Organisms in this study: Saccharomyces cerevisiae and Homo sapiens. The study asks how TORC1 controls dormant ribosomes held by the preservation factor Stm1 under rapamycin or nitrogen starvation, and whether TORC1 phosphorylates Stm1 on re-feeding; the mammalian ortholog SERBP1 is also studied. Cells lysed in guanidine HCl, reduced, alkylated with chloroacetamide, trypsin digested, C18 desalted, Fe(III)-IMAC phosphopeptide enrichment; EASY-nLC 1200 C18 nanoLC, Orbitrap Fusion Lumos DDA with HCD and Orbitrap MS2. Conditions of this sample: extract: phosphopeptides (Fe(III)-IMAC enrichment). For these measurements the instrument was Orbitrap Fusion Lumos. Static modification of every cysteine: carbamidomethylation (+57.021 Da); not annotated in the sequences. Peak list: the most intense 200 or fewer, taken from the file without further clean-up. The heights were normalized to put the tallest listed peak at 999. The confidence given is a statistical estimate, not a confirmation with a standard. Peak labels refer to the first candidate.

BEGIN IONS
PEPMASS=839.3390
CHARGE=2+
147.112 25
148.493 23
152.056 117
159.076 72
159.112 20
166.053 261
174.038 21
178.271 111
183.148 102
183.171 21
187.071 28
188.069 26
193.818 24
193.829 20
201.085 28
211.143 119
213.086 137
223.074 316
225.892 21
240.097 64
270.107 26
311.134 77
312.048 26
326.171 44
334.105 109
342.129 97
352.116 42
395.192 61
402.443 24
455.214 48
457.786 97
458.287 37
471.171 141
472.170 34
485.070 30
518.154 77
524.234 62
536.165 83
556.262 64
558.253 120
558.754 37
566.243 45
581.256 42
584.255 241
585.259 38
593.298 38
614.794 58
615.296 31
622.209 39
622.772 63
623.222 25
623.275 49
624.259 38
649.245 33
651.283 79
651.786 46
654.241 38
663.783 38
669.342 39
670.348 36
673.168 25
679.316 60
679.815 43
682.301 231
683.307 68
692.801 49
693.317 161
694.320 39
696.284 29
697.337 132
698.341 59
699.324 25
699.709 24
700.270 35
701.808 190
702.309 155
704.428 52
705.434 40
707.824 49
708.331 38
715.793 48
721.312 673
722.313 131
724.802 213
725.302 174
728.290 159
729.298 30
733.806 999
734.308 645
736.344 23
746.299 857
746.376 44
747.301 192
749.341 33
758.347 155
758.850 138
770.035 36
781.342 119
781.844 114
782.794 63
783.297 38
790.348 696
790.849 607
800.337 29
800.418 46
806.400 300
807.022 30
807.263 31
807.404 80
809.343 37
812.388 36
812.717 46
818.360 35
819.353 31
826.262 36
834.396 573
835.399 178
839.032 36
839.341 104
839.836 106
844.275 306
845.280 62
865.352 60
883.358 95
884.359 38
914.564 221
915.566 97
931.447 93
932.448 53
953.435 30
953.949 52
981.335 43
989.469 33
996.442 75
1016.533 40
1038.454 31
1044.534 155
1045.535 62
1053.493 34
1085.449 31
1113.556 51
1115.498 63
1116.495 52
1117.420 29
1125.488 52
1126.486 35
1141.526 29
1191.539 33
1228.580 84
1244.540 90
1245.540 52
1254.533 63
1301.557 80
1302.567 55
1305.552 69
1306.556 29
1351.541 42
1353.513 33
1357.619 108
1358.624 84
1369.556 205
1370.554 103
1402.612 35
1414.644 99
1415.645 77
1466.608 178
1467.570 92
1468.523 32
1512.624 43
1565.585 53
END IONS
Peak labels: y2-CH4SO = 159.076, y1 = 166.053, a2 = 183.148, int. EG = 187.071, b2 = 211.143, int. PD = 213.086, y2 = 223.074, b3 = 326.171, y3-H2O = 334.105, int. PDE = 342.129, y3 = 352.116, b4 = 455.214, int. PDEE = 471.171, int. PDEE 13C = 472.170, y5-H3PO4 = 536.165, a5 = 556.262, b5-H2O = 566.243, b5 = 584.255, b5 13C = 585.259, b11-H3PO4^2 = 614.794, b11-H3PO4^2 13C = 615.296, int. PLS(ph)DE = 622.209, int. PLS(ph)DE 13C = 623.222, y6-H3PO4 = 649.245, b11^2 = 663.783, a6 = 669.342, b6 = 697.337, b6 13C = 698.341, b13-H3PO4^2 = 707.824, b13-H3PO4^2 13C = 708.331, int. PDEELH = 721.312, int. PDEELH 13C = 722.313, y13-H3PO4^2 = 733.806, y13-H3PO4^2 13C = 734.308, y7-H3PO4 = 746.299, y7-H3PO4 13C = 747.301, y13^2 = 782.794, y13^2 13C = 783.297, prec-H3PO4^2 = 790.348, prec-H3PO4^2 13C = 790.849, a7 = 806.400, a7 13C = 807.404, y7-H2O = 826.262, b7 = 834.396, b7 13C = 835.399, prec^2 = 839.341, prec^2 13C = 839.836, y7 = 844.275, y7 13C = 845.280, y8-H3PO4 = 883.358, y8-H3PO4 13C = 884.359, b8 = 931.447, b8 13C = 932.448, y8 = 981.335, y9-H3PO4 = 996.442, a9 = 1016.533, b9 = 1044.534, b9 13C = 1045.535, b10-H3PO4 = 1113.556, y10-H3PO4 = 1125.488, y10-H3PO4 13C = 1126.486, b11-H3PO4 = 1228.580, y11-H3PO4 = 1254.533, b12-H3PO4 = 1357.619, b12-H3PO4 13C = 1358.624, y12-H3PO4 = 1369.556, y12-H3PO4 13C = 1370.554, b13-H3PO4 = 1414.644, b13-H3PO4 13C = 1415.645, y13-H3PO4 = 1466.608, b13 = 1512.624
Best candidate: IPDEELHPLS(ph)DEGM(ox) [firm]
Elemental formula: C67H105N16O30PS; Calculated mass: 1676.6641 Da; Mass error: -0.4 ppm